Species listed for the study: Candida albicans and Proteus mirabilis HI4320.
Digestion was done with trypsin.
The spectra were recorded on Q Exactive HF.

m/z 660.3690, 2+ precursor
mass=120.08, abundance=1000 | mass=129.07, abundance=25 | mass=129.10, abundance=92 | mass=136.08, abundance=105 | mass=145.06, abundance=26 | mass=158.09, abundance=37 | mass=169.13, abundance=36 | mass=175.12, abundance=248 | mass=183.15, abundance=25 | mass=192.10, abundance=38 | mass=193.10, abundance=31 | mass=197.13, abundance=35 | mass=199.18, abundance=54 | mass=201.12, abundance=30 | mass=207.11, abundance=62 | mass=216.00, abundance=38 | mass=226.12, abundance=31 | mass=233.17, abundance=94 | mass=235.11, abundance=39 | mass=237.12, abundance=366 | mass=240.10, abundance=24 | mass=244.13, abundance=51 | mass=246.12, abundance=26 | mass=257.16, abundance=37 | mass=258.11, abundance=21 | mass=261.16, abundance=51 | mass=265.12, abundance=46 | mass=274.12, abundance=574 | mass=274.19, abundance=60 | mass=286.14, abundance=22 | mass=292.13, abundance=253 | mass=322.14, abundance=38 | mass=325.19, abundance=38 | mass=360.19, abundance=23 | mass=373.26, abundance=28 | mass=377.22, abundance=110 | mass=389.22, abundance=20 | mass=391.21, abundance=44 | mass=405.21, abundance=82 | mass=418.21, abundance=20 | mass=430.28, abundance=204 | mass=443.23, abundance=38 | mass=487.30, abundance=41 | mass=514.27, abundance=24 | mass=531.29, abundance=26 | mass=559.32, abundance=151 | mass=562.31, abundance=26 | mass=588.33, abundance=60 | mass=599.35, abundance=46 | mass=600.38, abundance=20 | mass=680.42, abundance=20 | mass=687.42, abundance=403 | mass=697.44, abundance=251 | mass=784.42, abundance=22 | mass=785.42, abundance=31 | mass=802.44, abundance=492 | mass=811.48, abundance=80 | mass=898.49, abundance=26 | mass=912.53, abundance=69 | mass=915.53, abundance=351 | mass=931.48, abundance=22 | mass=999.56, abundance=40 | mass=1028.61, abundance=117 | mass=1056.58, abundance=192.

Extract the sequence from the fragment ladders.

The neutral mass calculated from the precursor m/z 660.3690 and charge 2+ is 1318.723 Da.

The y ladder begins at 19.018 (water plus a proton) and is read from the C-terminus:
y1 175.12: +156.10 = R
y2 274.19: +99.07 = V
y3 373.26: +99.07 = V
y4 430.28: +57.02 = G
y5 559.32: +129.04 = E
y6 687.42: +128.10 = K
y7 802.44: +115.02 = D
y8 915.53: +113.09 = L/I
y9 1028.61: +113.08 = L/I
What remains between the final y ion and the whole peptide (MH+)? 291.12 = a mass that would fit Q + Y

b series | from N-terminus | start H+ (1.007):
b2 145.06: +144.05 = a mass that would fit G + S
b3 292.13: +147.07 = F
b4 405.21: +113.08 = L/I

What the steps support is <144.05>FLLDKEGVVR; they leave the rest open. Read L as L or I.

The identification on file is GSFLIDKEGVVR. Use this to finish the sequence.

144.05 = GS (calculated 144.053)
The peptide's calculated mass is 1318.725 Da.

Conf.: near certain, 99%
Peak identities:
120.08 → imm F
145.06 → b2
158.09 → y1-NH3
175.12 → y1
207.11 → int SF-CO
233.17 → int FL-CO
235.11 → int SF
244.13 → int DK
257.16 → y2-NH3
261.16 → int FL
274.12 → b3-H2O
274.19 → y2
286.14 → int EGV
292.13 → b3
373.26 → y3
377.22 → a4
405.21 → b4
430.28 → y4
559.32 → y5
687.42 → y6
784.42 → y7-H2O
785.42 → y7-NH3
802.44 → y7
915.53 → y8
1028.61 → y9
Apparently also in the isolation window: TYGSTNPINVVR (2+), giving b2 265.12, b3 322.14, y4 487.30, y5 600.38, y6 697.44, y7 811.48, y8 912.53, y9 999.56, y10 1056.58